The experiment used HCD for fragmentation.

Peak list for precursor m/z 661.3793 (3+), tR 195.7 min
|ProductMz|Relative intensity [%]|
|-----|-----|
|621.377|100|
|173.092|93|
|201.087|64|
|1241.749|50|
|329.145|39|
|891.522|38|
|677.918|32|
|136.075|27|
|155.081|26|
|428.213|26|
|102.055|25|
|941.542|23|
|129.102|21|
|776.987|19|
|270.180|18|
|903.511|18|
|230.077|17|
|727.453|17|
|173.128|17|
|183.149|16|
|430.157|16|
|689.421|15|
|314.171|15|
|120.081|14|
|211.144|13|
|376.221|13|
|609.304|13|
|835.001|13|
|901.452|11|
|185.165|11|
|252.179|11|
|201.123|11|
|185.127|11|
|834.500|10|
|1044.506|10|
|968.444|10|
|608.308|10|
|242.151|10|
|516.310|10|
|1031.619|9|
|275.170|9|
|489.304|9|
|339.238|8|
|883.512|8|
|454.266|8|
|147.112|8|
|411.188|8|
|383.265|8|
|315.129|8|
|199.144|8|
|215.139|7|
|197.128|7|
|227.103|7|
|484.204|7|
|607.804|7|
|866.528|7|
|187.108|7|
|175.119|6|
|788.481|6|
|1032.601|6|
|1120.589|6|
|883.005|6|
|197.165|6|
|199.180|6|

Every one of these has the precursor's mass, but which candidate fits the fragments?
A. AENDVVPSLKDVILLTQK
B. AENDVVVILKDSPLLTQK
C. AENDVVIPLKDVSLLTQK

C, that is, AENDVVIPLKDVSLLTQK. How many b and y ions does each candidate match? 12 for A, 12 for B and 19 for C.

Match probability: 99%
Matched peaks: y1 at 147.112, y2 at 275.170, y3 at 376.221, y4 at 489.304, y6 at 689.421, y7 at 788.481, y8 at 903.511, y9 at 1031.619, y9++ at 516.310, y11 at 1241.749, y11++ at 621.377, y12++ at 677.918, y13++ at 727.453, y14++ at 776.987, y15++ at 834.500, y16++ at 891.522, b2 at 201.087, b3 at 315.129, b4 at 430.157, y1-H2O at 129.102, y16-NH3++ at 883.005, a2 at 173.092, internal SL-CO at 173.128, internal IP-CO at 183.149, internal VS at 187.108, internal LT-H2O at 197.128, internal VV at 199.144, internal SL at 201.123, internal IP at 211.144, internal LT at 215.139, internal ND at 230.077, internal DVV at 314.171, internal NDV at 329.145, internal PLK at 339.238, internal NDVV at 428.213, internal PLKD at 454.266, imm. E at 102.055, y15++ M+1 at 835.001, y16-NH3++ M+1 at 883.512